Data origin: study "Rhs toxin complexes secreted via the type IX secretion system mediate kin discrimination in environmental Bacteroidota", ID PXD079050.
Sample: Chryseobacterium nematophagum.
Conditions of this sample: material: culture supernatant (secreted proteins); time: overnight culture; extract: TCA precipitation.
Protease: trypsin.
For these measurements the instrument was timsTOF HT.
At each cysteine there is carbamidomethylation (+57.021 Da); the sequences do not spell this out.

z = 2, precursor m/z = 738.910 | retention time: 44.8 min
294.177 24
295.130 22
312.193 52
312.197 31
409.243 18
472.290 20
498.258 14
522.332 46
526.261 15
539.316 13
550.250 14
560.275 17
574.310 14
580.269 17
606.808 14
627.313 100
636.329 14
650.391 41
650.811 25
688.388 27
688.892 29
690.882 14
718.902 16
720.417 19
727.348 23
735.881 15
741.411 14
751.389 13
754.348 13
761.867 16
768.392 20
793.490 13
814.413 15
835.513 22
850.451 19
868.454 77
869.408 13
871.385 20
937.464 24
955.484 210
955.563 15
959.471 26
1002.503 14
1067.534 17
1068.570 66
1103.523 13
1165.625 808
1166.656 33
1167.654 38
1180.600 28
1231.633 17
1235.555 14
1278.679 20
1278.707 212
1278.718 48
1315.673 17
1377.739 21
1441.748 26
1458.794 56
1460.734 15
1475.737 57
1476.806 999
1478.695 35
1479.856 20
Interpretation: TPLPISQLTTYSR (99%)
Elemental formula: C66H109N17O21
Theoretical neutral mass: 1475.7984 Da
Share of listed intensity explained: 73%
Backbone bonds with an ion: 8 of 12
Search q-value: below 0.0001
Observed mass: 1475.805 Da
Order not fixed by the main ion series: Q7-L8, T10-R13
Identified fragments:
| m/z | ion |
|---|---|
| 294.177 | b3-H2O |
| 312.193 | b3 |
| 409.243 | b4 |
| 522.332 | b5 |
| 526.261 | y4 |
| 539.316 | internal-PISQL |
| 574.310 | y10-H2O(2+) |
| 627.313 | y5 |
| 688.388 | y12(2+) |
| 688.892 | y12(2+) iso1 |
| 850.451 | y7-H2O |
| 868.454 | y7 |
| 937.464 | y8-H2O |
| 955.484 | y8 |
| 1068.570 | y9 |
| 1165.625 | y10 |
| 1278.707 | y11 |
| 1476.806 | prec |